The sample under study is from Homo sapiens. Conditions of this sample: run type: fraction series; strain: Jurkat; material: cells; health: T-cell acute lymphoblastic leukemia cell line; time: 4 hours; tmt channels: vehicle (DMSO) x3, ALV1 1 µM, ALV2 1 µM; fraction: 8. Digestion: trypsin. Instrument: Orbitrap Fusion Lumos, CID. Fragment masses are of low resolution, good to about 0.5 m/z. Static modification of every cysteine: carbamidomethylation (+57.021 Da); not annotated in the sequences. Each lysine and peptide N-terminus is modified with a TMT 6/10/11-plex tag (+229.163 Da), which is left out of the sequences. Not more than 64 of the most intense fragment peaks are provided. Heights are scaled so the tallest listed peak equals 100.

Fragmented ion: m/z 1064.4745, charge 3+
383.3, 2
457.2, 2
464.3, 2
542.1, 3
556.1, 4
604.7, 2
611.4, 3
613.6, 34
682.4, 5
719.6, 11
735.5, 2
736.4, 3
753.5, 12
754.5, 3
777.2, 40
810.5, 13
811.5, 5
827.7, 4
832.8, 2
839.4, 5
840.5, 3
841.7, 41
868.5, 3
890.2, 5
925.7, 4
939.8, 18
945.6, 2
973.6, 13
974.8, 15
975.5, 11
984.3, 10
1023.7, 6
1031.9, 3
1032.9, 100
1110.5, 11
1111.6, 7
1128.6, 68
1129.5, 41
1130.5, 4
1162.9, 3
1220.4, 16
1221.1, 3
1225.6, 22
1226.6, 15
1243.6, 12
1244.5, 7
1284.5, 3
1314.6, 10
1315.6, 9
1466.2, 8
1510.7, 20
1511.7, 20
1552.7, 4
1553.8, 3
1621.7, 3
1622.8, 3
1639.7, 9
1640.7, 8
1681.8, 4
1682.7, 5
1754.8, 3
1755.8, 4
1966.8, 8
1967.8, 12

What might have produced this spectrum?
AYFAQYHDPDDEPVADPYDQSFESR [0.99]

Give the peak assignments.
464.3 [b2]; 611.4 [b3]; 613.6 [b8++]; 682.4 [b4]; 719.6 [b10++]; 735.5 [y6-H2O]; 736.4 [y6-NH3]; 753.5 [y6]; 754.5 [y6 isotope]; 777.2 [b11++]; 810.5 [b5]; 841.7 [b12++]; 868.5 [y7]; 890.2 [b13++]; 939.8 [b14++]; 945.6 [a6]; 973.6 [b6]; 974.8 [b15++ or y17-H2O++]; 984.3 [y17++]; 1032.9 [b16++]; 1128.6 [y9]; 1129.5 [y9 isotope]; 1162.9 [b18++]; 1220.4 [b19++]; 1225.6 [b8]; 1226.6 [b8 isotope]; 1243.6 [y10]; 1244.5 [y10 isotope]; 1314.6 [y11]; 1315.6 [y11 isotope]; 1510.7 [y13]; 1511.7 [y13 isotope]; 1552.7 [b11]; 1553.8 [b11 isotope]; 1622.8 [y14-NH3]; 1639.7 [y14]; 1640.7 [y14 isotope]; 1681.8 [b12]; 1682.7 [b12 isotope]; 1754.8 [y15]; 1966.8 [y17]

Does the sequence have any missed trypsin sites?
No missed cleavages.